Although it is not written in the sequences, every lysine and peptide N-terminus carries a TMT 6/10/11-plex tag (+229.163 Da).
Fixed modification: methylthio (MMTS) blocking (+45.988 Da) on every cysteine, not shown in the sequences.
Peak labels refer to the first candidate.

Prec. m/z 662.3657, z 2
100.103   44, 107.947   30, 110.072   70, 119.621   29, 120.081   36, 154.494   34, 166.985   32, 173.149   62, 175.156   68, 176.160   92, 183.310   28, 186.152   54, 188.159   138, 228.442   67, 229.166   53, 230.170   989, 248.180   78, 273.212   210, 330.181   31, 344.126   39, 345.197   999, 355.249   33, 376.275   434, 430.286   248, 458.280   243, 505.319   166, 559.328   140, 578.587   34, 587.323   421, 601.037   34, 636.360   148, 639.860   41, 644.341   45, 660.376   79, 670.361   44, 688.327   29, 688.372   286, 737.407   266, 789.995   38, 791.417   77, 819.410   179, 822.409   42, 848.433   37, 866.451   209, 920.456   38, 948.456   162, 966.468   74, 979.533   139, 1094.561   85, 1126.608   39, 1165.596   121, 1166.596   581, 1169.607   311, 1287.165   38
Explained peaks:
| m/z | ion |
|---|---|
| 345.197 | b1 |
| 230.170 | intact tag |
| 376.275 | y1 |
| 688.372 | b4 |
| 430.286 | a2 |
| 458.280 | b2 |
| 866.451 | y5 |
| 819.410 | b5 |
| 505.319 | y2 |
| 948.456 | b6 |
| 636.360 | y3 |
| 559.328 | b3 |
| 979.533 | y6 |
| 660.376 | a4 |
| 791.417 | a5 |
| 670.361 | b4-H2O |
| 920.456 | a6 |
| 848.433 | y5-H2O |
Best match: N[Deamidated]LTEMEK
Confidence: 0.99
Molecular formula: C51[13C]8H100N10[15N]2O19S
Matched intensity: 57%
Order not shown by the fragments: none

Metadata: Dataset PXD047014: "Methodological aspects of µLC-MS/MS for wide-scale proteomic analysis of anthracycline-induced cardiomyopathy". In terms of species, the sample is from Oryctolagus cuniculus. The study tests whether microflow LC-MS/MS can replace nanoflow LC-MS/MS for deep TMT-based proteomics, applied to rabbit left ventricular myocardium from severe daunorubicin-induced cardiomyopathy. Three daunorubicin-treated and three saline control rabbits were TMT-labelled, pooled, and analysed after 1D or 2D (high-pH fractionation) separation. The sample: strain: New Zealand White; material: left ventricular myocardium; tmt channels: daunorubicin-treated and saline control, 3 animals each. Digestion protease: trypsin. Fragmentation was carried out by HCD, with Q Exactive as the instrument.